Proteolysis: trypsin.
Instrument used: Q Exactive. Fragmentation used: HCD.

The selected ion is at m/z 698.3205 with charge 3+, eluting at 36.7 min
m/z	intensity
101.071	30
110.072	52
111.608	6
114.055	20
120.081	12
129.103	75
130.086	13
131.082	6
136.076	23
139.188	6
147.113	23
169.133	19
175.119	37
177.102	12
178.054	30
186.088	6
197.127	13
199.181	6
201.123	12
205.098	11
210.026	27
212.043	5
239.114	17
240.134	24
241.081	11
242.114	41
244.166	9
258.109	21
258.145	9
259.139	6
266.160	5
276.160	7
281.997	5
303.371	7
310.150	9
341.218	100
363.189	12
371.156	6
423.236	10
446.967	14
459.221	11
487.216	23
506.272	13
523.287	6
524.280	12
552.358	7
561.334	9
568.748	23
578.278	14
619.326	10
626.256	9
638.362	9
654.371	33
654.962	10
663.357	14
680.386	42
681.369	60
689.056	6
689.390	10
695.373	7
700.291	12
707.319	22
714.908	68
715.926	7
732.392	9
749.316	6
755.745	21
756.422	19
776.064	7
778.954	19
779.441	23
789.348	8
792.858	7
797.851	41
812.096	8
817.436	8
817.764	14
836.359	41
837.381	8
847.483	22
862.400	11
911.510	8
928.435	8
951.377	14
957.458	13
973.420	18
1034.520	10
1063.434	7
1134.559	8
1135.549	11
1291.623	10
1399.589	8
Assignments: 147.11 is y1 +K | 276.16 is y2 +E | 363.19 is y3 +S | 578.28 is y5 +SQ | 707.32 is y6 +E | 836.36 is y7 +E | 973.42 is y8 +H | 487.22 is y8++ | 568.75 is y9++ +Y | 626.26 is y10++ +D | 749.32 is y12++ +VF | 797.85 is y13++ +P | 114.06 is b1 +(ac)-A | 242.11 is b2 +Q | 371.16 is b3 +E | 695.37 is b6 +KPV | 957.46 is b8 +FD | 129.10 is y1-H2O | 130.09 is y1-NH3 | 258.15 is y2-H2O | 789.35 is y13-NH3++ | 792.86 is b13-H2O++ | 459.22 is internal PVFD | 101.07 is Imm-Q | 110.07 is Imm-H | 120.08 is Imm-F | 136.08 is Imm-Y
What it could be:
* (ac)-AQEKPVFDYHEESQSEK (99%)
Mods: acetylation on the N-terminus | Theoretical neutral mass: 2091.9385 Da | Precursor mass error: +0.5 ppm | Share of listed intensity explained: 36% | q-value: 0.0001